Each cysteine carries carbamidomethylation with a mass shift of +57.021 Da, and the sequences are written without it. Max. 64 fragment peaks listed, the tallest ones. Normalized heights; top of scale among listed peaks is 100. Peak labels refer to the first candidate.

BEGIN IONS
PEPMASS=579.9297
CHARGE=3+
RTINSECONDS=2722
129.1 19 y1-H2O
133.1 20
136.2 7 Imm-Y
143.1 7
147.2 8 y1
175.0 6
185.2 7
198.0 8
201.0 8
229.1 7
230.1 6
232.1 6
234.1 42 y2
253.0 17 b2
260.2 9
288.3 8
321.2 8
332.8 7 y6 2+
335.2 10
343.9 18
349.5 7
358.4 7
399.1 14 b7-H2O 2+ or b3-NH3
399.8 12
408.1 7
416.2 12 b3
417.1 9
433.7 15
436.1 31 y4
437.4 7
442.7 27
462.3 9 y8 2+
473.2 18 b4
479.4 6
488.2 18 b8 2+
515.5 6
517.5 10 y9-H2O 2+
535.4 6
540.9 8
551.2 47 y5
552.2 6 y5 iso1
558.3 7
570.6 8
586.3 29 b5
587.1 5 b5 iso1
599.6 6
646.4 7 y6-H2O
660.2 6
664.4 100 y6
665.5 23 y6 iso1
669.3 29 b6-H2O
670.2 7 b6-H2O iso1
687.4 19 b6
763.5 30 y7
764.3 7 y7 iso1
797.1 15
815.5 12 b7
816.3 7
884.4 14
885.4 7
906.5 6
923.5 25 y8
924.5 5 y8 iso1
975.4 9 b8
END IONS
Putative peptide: DHYGLTQCVIDSDSK
Certainty: high
PTMs: only the fixed ones
Chemical formula: C72H112N20O28S
Calculated mass: 1736.7676 Da
Mass error: -0.2 ppm
Protein: Aspartate--tRNA(Asp/Asn) ligase (aspS, B7KN33)
Taxon: Methylorubrum extorquens

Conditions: The sample was prepared from Methylorubrum extorquens PA1. Experimental condition: strain: PA1; material: bacterial cells. Proteins were digested with trypsin. Instrument: Orbitrap Fusion; fragmentation: HCD. Fragment masses are of low resolution, good to about 0.5 m/z.